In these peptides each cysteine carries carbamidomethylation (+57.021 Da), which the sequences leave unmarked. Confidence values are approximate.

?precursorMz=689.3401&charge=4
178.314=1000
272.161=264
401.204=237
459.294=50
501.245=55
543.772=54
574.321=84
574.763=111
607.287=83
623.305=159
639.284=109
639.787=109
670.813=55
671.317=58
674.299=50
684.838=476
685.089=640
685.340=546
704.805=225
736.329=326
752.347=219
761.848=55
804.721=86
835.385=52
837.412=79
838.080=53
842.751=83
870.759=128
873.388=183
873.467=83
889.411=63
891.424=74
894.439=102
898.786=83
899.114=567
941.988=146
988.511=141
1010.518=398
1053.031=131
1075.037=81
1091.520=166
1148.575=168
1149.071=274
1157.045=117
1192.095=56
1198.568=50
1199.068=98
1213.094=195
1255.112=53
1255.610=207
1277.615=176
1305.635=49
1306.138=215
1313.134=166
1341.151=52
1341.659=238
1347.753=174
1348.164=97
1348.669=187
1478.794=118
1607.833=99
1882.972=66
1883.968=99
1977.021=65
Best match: GATIVDALDTLFIMEM[Oxidation]KHEFEEAK (99%)
Modifications: oxidation on M16; Elemental formula: C122H192N28O40S2; Calculated monoisotopic mass: 2753.3292 Da; Mass error: +0.8 ppm; Share of listed intensity explained: 65%; Cleavages seen: 19 of 23; Protein match: Mannosyl-oligosaccharide 1,2-alpha-mannosidase IA (MAN1A1, P33908); Protein positions: 238-261; Organism: Homo sapiens; Order taken from the database: A7-D9, L11-I13
Assignments:
- 623.305: y5
- 752.347: y6
- 889.411: y7
- 1157.045: y19 2+
- 804.721: y20 3+
- 607.287: z5
- 736.329: z6
- 873.388: z7
- 501.245: z8 2+
- 574.763: z9 2+
- 639.284: z10 2+
- 704.805: z11 2+
- 891.424: z14 2+
- 1091.520: z18 2+
- 1198.568: z20 2+
- 1255.112: z21 2+
- 1305.635: z22 2+
- 870.759: z22 3+
- 1341.151: z23 2+
- 894.439: z23 3+
- 459.294: c5
- 574.321: c6
- 873.467: c9
- 1347.753: c13
- 1478.794: c14
- 1607.833: c15
- 1882.972: c17
- 941.988: c17 2+
- 1010.518: c18 2+
- 1075.037: c19 2+
- 1148.575: c20 2+
- 1213.094: c21 2+
- 1277.615: c22 2+
- 1313.134: c23 2+
- 684.838: p-H2O 4+
- 685.089: p-NH3 4+
- 401.204: internal-ALDT
- 639.787: z10 2+ 13C
- 685.340: p-NH3 4+ 13C
- 1149.071: c20 2+ 13C
- 1199.068: z20 2+ 13C
- 1883.968: c17 13C

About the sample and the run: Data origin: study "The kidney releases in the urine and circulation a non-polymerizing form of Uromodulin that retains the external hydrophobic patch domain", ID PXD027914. Taxon: Homo sapiens. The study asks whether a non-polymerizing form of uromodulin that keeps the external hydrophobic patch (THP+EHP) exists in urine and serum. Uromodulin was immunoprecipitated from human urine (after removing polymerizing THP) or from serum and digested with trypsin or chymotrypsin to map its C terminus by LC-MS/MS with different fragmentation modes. Recorded for this sample: method: Orbitrap Fusion Lumos, trypsin digest, EThcD. Proteins were cut into peptides with trypsin. Fragmentation method: EThcD.